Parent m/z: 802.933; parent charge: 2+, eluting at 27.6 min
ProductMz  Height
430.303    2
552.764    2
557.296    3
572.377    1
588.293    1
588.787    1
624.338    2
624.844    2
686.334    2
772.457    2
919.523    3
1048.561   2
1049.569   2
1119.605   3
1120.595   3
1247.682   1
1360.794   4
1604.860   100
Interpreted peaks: 430.303 y4; 552.764 b10^2; 557.296 b5; 572.377 y6; 588.293 b11^2; 686.334 b6; 772.457 y8; 919.523 y9; 1048.561 y10; 1049.569 y10 iso1; 1119.605 y11; 1247.682 y12; 1360.794 y13; 1604.860 parent
First choice: [Acetyl]-SDLKAEFEAAAALVK
Conf.: 99%
Also possible: none close
Modified residues: acetylation on the N-terminus
Elemental formula: C72H117N17O24
Backbone bonds with an ion: 9 of 14
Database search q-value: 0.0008
Source protein: ACB domain-containing protein (P43SY_005440, A0AAD5M187)
Position in protein: 2-16
Measured neutral mass: 1603.851 Da
Residues whose order the peaks leave open: S1-D2, E8-A9, A12-K15

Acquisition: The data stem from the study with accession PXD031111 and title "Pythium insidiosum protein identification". The sample originates from Pythium sp. PV So7. The proteins had been digested by trypsin. MS used: Bruker Daltonics micrOTOF series.